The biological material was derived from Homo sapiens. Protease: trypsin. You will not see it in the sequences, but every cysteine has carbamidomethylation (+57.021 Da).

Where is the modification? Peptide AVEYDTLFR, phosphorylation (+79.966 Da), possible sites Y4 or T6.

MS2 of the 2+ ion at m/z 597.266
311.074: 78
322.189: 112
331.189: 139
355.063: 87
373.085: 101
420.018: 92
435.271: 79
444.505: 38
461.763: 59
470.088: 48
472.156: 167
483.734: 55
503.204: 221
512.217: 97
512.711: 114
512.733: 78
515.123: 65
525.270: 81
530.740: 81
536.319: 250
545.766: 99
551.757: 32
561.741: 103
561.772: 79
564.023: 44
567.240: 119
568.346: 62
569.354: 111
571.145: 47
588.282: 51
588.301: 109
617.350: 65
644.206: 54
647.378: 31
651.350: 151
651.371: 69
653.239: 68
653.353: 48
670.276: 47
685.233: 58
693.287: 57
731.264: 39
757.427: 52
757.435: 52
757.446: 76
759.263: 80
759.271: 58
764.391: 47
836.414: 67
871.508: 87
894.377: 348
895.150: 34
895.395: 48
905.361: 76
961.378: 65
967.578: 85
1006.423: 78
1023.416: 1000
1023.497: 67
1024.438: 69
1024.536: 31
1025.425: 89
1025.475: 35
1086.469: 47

The modification is assigned to Y4: AVEY(+79.97)DTLFR. There is a fit between y4 at 536.319 and y5 at 651.350 and Y4, and none between y4 at 536.319 and y5 at 651.350 and T6.

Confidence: 0.99
Assignments:
322.189: y2
435.271: y3
503.204: y7-H2O++
512.217: y7++
536.319: y4
561.741: y8++
651.350: y5
731.264: a6
759.263: b6
894.377: y6
1023.416: y7